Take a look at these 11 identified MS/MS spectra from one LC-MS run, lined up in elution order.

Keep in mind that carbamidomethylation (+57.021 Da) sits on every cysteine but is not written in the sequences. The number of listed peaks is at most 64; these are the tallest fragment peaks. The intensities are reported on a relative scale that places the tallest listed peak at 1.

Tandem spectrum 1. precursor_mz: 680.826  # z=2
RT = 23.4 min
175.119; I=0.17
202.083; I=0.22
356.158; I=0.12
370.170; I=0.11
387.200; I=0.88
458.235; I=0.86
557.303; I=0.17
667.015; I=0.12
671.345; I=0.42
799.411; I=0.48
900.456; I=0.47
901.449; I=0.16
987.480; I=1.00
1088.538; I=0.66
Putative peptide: SGGATSTQNVAPDR
Reliability: high, 99%
Explained intensity: 95%
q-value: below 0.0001
From protein: Eukaryotic translation initiation factor 4G (LOC101248714, A0A3Q7EJS6)
Position in protein: 1598-1611
Peak annotations: 175.119 is y1; 202.083 is b3; 356.158 is b5-H2O; 370.170 is y3-NH3; 387.200 is y3; 458.235 is y4; 557.303 is y5; 671.345 is y6; 799.411 is y7; 900.456 is y8; 987.480 is y9; 1088.538 is y10

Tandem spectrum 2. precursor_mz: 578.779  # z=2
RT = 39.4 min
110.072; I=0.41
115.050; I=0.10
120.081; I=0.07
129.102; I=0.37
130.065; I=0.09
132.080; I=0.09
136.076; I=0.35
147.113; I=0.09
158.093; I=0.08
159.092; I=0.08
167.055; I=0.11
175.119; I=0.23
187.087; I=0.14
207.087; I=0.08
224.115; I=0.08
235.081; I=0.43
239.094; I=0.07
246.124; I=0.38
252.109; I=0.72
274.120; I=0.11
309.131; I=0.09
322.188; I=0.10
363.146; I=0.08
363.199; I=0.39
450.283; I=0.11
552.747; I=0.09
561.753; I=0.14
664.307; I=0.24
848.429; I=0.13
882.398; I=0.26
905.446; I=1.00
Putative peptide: NHGAIWDTSR
Reliability: high, 99%
Explained intensity: 59%
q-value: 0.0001
From protein: Expansin-like protein (EXLA1, A7X331)
Position in protein: 190-199
Peak annotations: 110.072 is immonium H; 158.093 is y1-NH3; 159.092 is immonium W; 175.119 is y1; 224.115 is a2; 235.081 is b2-NH3; 252.109 is b2; 309.131 is b3; 363.146 is b4-NH3; 363.199 is y3; 664.307 is y5; 848.429 is y7; 905.446 is y8

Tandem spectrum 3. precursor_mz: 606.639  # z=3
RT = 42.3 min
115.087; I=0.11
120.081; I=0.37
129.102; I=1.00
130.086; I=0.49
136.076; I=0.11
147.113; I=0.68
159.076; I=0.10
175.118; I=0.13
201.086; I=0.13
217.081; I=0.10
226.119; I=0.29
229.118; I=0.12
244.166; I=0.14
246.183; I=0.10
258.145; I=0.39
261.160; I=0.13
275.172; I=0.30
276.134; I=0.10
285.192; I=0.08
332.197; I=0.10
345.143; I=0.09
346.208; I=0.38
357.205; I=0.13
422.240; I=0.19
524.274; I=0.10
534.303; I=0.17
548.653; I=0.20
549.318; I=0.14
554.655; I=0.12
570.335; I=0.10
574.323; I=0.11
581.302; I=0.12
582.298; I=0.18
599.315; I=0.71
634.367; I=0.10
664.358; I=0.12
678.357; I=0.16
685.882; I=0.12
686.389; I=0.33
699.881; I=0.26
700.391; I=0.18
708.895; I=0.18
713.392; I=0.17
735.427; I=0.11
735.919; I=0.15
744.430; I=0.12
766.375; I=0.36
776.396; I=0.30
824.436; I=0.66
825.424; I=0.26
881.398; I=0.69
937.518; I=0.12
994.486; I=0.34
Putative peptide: KGVEQGPQIDSEQFQK
Reliability: high, 99%
Explained intensity: 54%
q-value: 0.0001
From protein: Aldehyde dehydrogenase family 2 member B7a (ALDH2B7a, A0A3Q7FSE5)
Position in protein: 371-386
Peak annotations: 120.081 is immonium F; 129.102 is y1-H2O; 130.086 is y1-NH3; 147.113 is y1; 217.081 is internal SE; 226.119 is internal PQ; 229.118 is internal VE; 258.145 is y2-NH3; 275.172 is y2; 276.134 is internal QF; 285.192 is b3; 345.143 is internal SEQ; 422.240 is y3; 581.302 is b6-H2O; 599.315 is b6; 678.357 is b7-H2O; 766.375 is y6; 881.398 is y7; 937.518 is b9; 994.486 is y8

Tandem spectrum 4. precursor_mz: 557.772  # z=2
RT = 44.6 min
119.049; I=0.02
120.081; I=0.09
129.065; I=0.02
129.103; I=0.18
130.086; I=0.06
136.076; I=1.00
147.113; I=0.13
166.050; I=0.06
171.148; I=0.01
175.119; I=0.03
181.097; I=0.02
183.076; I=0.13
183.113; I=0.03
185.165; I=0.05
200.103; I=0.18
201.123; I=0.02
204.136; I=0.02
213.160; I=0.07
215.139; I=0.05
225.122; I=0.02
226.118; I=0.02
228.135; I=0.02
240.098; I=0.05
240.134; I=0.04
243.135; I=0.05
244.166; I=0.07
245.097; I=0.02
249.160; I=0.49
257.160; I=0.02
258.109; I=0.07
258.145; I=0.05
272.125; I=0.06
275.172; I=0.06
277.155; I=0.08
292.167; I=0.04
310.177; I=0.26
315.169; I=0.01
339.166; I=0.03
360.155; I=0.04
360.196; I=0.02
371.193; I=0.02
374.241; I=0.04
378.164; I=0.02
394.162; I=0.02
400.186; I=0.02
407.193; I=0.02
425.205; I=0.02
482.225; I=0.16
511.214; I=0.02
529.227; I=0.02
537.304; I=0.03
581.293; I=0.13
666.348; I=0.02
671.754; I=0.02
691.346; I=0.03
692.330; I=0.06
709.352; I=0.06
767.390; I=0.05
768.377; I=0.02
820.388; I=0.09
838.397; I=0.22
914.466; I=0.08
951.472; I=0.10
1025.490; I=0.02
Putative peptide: YLEQVGDYK
Reliability: high, 99%
Explained intensity: 70%
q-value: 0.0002
Peak annotations: 129.103 is y1-H2O; 130.086 is y1-NH3; 136.076 is immonium Y; 147.113 is y1; 215.139 is internal LE-CO; 225.122 is internal LE-H2O; 228.135 is internal QV; 240.098 is internal EQ-H2O; 243.135 is internal LE; 249.160 is a2; 258.109 is internal EQ; 272.125 is internal VGD; 277.155 is b2; 292.167 is y2-H2O; 310.177 is y2; 371.193 is internal LEQ; 400.186 is internal QVGD; 407.193 is y3-H2O; 425.205 is y3; 482.225 is y4; 581.293 is y5; 691.346 is y6-H2O; 692.330 is y6-NH3; 709.352 is y6; 820.388 is y7-H2O; 838.397 is y7; 951.472 is y8
Likely co-fragmented peptide: AQFTEYVQK (2+), giving 200.103 is b2; 275.172 is y2; 374.241 is y3; 537.304 is y4; 666.348 is y5; 767.390 is y6; 914.466 is y7

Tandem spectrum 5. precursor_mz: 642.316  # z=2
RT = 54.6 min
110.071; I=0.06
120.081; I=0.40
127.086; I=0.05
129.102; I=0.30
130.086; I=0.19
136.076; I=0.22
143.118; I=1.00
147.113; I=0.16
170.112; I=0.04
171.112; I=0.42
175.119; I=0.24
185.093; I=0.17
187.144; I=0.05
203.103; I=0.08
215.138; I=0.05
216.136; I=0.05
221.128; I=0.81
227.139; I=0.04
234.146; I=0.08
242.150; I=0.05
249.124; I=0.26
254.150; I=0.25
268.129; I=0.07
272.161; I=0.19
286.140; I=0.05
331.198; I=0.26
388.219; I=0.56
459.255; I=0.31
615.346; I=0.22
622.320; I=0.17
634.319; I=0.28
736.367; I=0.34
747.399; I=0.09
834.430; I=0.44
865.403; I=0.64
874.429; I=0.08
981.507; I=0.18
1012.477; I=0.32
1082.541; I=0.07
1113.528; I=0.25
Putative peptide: GITFENYAGPSK
Reliability: high, 99%
Explained intensity: 78%
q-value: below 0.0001
Peak annotations: 120.081 is immonium F; 129.102 is y1-H2O; 130.086 is y1-NH3; 136.076 is immonium Y; 143.118 is a2; 147.113 is y1; 171.112 is b2; 185.093 is internal PS; 187.144 is internal IT-CO; 215.138 is internal IT; 216.136 is y2-H2O; 221.128 is internal TF-CO; 234.146 is y2; 249.124 is internal TF; 254.150 is b3-H2O; 272.161 is b3; 331.198 is y3; 388.219 is y4; 459.255 is y5; 622.320 is y6; 736.367 is y7; 865.403 is y8; 1012.477 is y9; 1113.528 is y10

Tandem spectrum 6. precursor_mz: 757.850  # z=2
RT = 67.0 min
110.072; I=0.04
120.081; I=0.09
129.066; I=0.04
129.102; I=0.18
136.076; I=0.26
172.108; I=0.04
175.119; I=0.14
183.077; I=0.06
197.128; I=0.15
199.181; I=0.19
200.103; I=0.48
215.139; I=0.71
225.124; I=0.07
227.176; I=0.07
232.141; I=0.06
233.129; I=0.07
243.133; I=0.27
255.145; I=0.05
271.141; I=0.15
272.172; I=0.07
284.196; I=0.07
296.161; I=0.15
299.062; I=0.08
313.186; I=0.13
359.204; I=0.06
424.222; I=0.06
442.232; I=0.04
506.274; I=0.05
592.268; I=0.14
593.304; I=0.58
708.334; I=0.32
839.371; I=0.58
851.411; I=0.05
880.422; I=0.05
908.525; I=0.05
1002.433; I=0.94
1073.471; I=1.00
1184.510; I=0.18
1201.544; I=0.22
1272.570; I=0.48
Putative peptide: EIAQAYMDSFSPR
Reliability: high, 99%
Explained intensity: 86%
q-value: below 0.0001
Peak annotations: 120.081 is immonium F; 136.076 is immonium Y; 172.108 is internal AQ-CO; 175.119 is y1; 200.103 is internal AQ; 215.139 is a2; 225.124 is b2-H2O; 243.133 is b2; 255.145 is y2-NH3; 271.141 is internal AQA; 272.172 is y2; 296.161 is b3-H2O; 313.186 is internal IAQ; 359.204 is y3; 424.222 is b4-H2O; 442.232 is b4; 506.274 is y4; 592.268 is y10-H2O²⁺; 593.304 is y5; 708.334 is y6; 839.371 is y7; 1002.433 is y8; 1073.471 is y9; 1184.510 is y10-NH3; 1201.544 is y10; 1272.570 is y11

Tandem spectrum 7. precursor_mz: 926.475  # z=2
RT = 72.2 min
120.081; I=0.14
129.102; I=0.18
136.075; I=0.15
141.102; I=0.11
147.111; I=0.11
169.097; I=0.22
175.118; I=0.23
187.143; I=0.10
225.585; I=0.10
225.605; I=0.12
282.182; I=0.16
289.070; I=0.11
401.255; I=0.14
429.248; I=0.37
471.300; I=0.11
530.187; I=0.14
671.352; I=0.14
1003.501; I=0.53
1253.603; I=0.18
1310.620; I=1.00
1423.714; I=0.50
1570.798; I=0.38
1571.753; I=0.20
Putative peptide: APIFLGSYDDVEEIKR
Reliability: fairly high, 90%
Explained intensity: 76%
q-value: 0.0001
From protein: Fructose-1,6-bisphosphatase, cytosolic (LOC101262700, A0A3Q7JAE3)
Position in protein: 317-332
Peak annotations: 120.081 is immonium F; 136.075 is immonium Y; 141.102 is a2; 169.097 is b2; 175.118 is y1; 282.182 is b3; 401.255 is a4; 429.248 is b4; 1003.501 is y8; 1253.603 is y10; 1310.620 is y11; 1423.714 is y12; 1570.798 is y13

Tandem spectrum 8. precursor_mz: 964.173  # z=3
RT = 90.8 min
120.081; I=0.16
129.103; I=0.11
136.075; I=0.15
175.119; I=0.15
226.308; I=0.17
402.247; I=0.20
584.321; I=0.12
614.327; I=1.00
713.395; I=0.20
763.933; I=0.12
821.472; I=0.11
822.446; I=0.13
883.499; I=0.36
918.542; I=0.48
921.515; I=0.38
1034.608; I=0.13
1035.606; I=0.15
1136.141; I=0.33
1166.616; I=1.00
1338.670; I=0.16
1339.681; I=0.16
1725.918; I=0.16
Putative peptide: IGQISHSVVLGTFNVGDPGEGLVPDLNR
Reliability: fairly high, 90%
Explained intensity: 71%
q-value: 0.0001
From protein: Ubiquitin-like domain-containing protein (A0A3Q7H3T8)
Position in protein: 184-211
Peak annotations: 120.081 is immonium F; 175.119 is y1; 402.247 is y3; 614.327 is y5; 713.395 is y6; 822.446 is b8; 883.499 is y8; 921.515 is b9; 1034.608 is b10; 1035.606 is b10 isotope; 1166.616 is y11; 1338.670 is y13; 1339.681 is y13 isotope

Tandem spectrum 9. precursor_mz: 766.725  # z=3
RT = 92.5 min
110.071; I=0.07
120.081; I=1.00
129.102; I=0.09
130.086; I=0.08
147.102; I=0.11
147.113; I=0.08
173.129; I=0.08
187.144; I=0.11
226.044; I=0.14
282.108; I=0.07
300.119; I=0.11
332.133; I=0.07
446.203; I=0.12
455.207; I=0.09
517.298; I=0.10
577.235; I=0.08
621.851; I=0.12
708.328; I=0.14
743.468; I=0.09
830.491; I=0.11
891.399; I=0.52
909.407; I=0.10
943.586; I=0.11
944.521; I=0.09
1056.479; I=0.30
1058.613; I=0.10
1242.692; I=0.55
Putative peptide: HPDGSTLNSFPSDLSLLEQIK
Reliability: fairly high, 90%
Explained intensity: 88%
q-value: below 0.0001
From protein: Adenylosuccinate synthetase, chloroplastic (PURA, A0A3Q7IKN3)
Position in protein: 992-1012
Peak annotations: 110.071 is immonium H; 120.081 is immonium F; 129.102 is y1-H2O; 130.086 is y1-NH3; 147.113 is y1; 282.108 is internal PSD-H2O; 300.119 is internal PSD; 332.133 is b3-H2O; 446.203 is b9-H2O²⁺; 455.207 is b9²⁺; 517.298 is y4; 577.235 is b6-H2O; 621.851 is y11²⁺; 708.328 is b7; 743.468 is y6; 830.491 is y7; 891.399 is b9-H2O; 909.407 is b9; 943.586 is y8; 1056.479 is b10; 1058.613 is y9; 1242.692 is y11

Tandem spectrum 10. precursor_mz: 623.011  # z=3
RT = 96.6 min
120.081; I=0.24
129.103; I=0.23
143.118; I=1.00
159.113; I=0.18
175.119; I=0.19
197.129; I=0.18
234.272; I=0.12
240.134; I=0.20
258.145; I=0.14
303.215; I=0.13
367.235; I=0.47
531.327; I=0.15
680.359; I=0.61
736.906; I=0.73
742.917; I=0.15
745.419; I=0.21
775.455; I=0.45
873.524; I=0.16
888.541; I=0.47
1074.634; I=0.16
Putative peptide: [Gln->pyro-Glu]-QIGILDEELKDVVEKR
Reliability: fairly high, 90%
Explained intensity: 38%
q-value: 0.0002
From protein: Proton pump-interactor 1 (LOC101256399, A0A3Q7HEM1)
Position in protein: 279-294
Peak annotations: 175.119 is y1; 197.129 is a2; 303.215 is y2; 531.327 is y4; 680.359 is y11²⁺; 736.906 is y12²⁺; 745.419 is y6; 873.524 is y7

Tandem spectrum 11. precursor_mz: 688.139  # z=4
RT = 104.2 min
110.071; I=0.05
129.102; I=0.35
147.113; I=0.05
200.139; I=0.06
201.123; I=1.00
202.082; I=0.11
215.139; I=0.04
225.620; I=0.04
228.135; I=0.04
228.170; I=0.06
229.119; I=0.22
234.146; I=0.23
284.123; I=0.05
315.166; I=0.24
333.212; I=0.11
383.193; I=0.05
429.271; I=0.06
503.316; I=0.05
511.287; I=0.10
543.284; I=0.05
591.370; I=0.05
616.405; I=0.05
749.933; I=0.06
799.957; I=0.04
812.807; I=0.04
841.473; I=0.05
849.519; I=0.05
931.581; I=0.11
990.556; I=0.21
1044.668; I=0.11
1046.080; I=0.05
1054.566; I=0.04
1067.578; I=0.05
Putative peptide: DLSNLVKPADVVTSEHLTTLLAVVSK
Reliability: fairly high, 90%
Explained intensity: 91%
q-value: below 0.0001
From protein: V-type proton ATPase subunit C (LOC101251661, A0A3Q7FN07)
Position in protein: 167-192
Peak annotations: 110.071 is immonium H; 129.102 is y1-H2O; 147.113 is y1; 200.139 is internal NL-CO; 201.123 is a2; 202.082 is internal SN; 215.139 is internal LT; 228.135 is internal NL; 228.170 is internal VK; 229.119 is b2; 234.146 is y2; 284.123 is internal PAD; 315.166 is internal LSN; 333.212 is y3; 383.193 is internal PADV; 429.271 is internal LTTL; 503.316 is y5; 543.284 is b5; 591.370 is y11²⁺; 616.405 is y6; 749.933 is y14²⁺; 931.581 is y9; 990.556 is y19²⁺; 1044.668 is y10; 1046.080 is y20-NH3²⁺; 1067.578 is b20²⁺

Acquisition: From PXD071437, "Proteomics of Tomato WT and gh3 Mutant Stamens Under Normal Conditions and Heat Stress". The sample comes from Solanum lycopersicum. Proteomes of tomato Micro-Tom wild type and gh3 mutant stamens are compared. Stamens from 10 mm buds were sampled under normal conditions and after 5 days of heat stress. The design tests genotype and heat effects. Experimental condition: strain: Micro-Tom; material: stamens from 10 mm floral buds. Cleaved with trypsin. Source instrument: Q Exactive.